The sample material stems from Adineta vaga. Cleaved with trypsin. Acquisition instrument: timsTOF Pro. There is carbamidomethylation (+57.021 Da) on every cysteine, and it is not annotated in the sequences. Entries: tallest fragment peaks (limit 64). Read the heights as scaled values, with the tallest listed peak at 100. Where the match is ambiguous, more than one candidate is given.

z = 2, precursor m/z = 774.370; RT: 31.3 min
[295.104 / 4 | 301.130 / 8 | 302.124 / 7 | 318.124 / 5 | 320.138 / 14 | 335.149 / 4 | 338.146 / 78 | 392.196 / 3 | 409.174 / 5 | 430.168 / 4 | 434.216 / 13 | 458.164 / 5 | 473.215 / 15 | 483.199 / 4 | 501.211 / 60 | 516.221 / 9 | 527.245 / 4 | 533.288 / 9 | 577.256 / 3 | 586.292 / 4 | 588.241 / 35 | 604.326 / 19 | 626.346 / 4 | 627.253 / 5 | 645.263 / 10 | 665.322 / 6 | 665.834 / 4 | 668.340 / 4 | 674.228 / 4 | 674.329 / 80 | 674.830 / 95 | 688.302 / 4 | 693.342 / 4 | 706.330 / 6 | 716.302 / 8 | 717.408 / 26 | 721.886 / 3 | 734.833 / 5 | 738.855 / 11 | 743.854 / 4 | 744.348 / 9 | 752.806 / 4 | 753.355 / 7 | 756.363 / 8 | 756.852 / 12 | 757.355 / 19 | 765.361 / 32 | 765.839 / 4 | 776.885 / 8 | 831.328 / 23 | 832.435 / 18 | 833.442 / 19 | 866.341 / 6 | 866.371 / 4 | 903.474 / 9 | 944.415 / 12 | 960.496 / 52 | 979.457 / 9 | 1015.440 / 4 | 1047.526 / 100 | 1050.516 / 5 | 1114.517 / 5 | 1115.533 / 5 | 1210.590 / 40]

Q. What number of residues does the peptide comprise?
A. 14 residues in total.

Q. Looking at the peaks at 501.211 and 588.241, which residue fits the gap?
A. That is a gap of 87.030, so it matches serine (S) (residue mass 87.032).

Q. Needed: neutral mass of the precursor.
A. From (m/z − 1.00728) × 2 we get 1546.725 Da.

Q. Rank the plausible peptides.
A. {"AEHYSGADIAVVCR": "almost certain"}

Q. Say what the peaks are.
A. 335.149 y2, 434.216 y3, 533.288 y4, 604.326 y5, 717.408 y6, 832.435 y7, 903.474 y8, 960.496 y9, 1047.526 y10, 1210.590 y11, 674.329 y12++, 738.855 y13++, 338.146 b3, 501.211 b4, 588.241 b5, 645.263 b6, 716.302 b7, 831.328 b8, 944.415 b9, 1015.440 b10, 1114.517 b11, 318.124 y2-NH3, 665.322 y12-H2O++, 320.138 b3-H2O, 483.199 b4-H2O, 627.253 b6-H2O, 473.215 a4, 688.302 a7, 765.361 prec-H2O++, 301.130 int HY, 674.830 y12++ M+1, 833.442 y7 M+1

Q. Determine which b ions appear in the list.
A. b3, b4, b5, b6, b7, b8, b9, b10 and b11.

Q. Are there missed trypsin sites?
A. Missed sites: 0.

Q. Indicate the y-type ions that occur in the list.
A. y2, y3, y4, y5, y6, y7, y8, y9, y10, y11, y12 and y13.